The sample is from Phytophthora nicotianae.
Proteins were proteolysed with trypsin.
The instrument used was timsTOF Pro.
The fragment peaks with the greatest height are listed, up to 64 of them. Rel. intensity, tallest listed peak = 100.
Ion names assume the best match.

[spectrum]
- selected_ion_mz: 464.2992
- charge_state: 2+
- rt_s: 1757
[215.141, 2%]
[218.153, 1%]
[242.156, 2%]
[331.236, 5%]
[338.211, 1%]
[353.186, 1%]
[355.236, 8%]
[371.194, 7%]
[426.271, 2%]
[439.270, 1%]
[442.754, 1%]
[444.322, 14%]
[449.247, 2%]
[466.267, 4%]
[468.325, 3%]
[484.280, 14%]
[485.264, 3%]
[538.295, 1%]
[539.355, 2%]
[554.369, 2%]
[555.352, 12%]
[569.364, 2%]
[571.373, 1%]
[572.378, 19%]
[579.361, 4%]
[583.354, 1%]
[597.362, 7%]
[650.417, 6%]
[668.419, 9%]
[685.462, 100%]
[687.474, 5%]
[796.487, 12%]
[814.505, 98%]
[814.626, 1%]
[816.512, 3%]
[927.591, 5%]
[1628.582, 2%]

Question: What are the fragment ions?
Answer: {"215.141": "a(2)", "218.153": "y(2)", "331.236": "y(3)", "338.211": "b(3)-H2O", "353.186": "ELQ-H2O internal", "355.236": "LQL internal", "371.194": "ELQ internal", "426.271": "QLLA internal", "444.322": "y(4)", "466.267": "b(4)-H2O", "484.280": "b(4)", "555.352": "y(5)-NH3", "569.364": "a(5)", "572.378": "y(5)", "579.361": "b(5)-H2O", "597.362": "b(5)", "685.462": "y(6)", "796.487": "y(7)-H2O", "814.505": "y(7)", "927.591": "p"}

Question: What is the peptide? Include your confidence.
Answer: IELQLLAK
P(correct): 99%
Lower-ranked matches: n/a

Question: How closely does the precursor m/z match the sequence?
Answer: By calculation the m/z is 464.2973, which means an error of +4.1 ppm.

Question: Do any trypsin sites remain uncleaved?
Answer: None.

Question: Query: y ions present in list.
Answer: y2, y3, y4, y5, y6 and y7.